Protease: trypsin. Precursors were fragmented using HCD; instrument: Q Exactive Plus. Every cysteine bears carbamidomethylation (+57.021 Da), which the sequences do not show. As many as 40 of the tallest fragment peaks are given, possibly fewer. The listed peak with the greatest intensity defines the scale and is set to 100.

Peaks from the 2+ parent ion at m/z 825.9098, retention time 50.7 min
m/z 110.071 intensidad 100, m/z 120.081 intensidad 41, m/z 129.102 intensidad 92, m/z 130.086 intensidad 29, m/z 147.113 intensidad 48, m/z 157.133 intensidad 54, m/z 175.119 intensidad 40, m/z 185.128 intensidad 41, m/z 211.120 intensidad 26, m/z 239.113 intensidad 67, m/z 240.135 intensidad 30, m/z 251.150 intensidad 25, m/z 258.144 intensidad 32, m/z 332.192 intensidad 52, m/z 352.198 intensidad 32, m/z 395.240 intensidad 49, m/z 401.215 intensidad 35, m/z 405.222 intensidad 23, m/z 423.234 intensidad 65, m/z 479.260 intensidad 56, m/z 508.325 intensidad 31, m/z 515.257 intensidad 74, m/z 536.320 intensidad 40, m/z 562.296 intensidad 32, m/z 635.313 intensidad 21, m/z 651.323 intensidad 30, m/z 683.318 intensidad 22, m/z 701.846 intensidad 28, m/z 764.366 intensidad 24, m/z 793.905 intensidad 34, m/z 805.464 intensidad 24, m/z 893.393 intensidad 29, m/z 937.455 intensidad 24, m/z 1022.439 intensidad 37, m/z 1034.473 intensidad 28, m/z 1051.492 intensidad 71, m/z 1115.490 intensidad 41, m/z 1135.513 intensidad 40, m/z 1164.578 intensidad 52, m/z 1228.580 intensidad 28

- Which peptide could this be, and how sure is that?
  AITHLNNNFM(+15.99)FGQK
Reliability: 99%
Competing matches: n/a

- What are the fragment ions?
  immonium H = 110.071; immonium F = 120.081; y1-H2O = 129.102; y1-NH3 = 130.086; y1 = 147.113; a2 = 157.133; b2 = 185.128; int(TH-CO) = 211.120; int(TH) = 239.113; int(HL) = 251.150; y2-NH3 = 258.144; y3 = 332.192; int(ITH) = 352.198; a4 = 395.240; b4-H2O = 405.222; b4 = 423.234; y4 = 479.260; a5 = 508.325; b5 = 536.320; y5-CH4SO = 562.296; y11-CH4SO(2+) = 651.323; y11(2+) = 683.318; p-CH4SO(2+) = 793.905; y8-CH4SO = 937.455; y9-CH4SO = 1051.492; y9 = 1115.490; y10-CH4SO = 1164.578; y10 = 1228.580

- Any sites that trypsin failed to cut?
  There are none.

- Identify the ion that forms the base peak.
  The peak at m/z 110.071 belongs to immonium H, i.e. the immonium ion of histidine.